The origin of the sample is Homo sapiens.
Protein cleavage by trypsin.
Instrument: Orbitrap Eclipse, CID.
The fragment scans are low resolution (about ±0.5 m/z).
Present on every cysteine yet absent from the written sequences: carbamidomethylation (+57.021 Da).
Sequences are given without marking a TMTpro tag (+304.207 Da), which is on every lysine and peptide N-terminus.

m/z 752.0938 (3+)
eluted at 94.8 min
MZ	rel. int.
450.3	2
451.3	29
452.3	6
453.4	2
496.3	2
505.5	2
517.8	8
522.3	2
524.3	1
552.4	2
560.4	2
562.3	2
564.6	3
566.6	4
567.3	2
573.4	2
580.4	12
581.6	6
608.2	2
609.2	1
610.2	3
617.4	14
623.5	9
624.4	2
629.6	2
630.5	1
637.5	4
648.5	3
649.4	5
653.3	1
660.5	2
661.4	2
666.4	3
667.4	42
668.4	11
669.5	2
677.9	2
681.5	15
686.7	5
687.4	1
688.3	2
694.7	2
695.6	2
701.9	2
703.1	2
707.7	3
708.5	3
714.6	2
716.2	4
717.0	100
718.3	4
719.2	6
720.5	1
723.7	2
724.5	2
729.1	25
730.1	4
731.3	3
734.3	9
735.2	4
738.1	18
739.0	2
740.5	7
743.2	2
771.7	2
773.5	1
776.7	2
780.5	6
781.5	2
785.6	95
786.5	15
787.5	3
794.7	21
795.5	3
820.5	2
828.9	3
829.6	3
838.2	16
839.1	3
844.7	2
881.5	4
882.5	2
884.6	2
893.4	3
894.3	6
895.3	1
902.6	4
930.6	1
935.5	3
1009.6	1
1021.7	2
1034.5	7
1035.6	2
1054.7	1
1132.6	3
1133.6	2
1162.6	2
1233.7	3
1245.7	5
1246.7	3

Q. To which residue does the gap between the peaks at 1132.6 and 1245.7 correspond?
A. The two peaks differ by 113.1; this matches leucine or isoleucine (L/I), residue mass 113.1.

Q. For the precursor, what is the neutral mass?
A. The value is 2253.260 Da, the product of (m/z − 1.00728) and 3.

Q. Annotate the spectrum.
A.
785.6,b11-H2O²⁺
667.4,y3
451.3,y1
729.1,b10-H2O²⁺
794.7,b11²⁺
738.1,b10²⁺
838.2,b12²⁺
580.4,y2
668.4,y3 M+1
623.5,b8²⁺
780.5,y4
452.3,y1 M+1
649.4,y3-H2O
1245.7,b8
881.5,y5
1246.7,b8 M+1
1132.6,b7
882.5,y5 M+1
660.5,b3
1133.6,b7 M+1
781.5,y4 M+1

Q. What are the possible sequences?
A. ILELEDDIQTISEK, confident, 99%

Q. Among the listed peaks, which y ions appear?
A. y1, y2, y3, y4 and y5.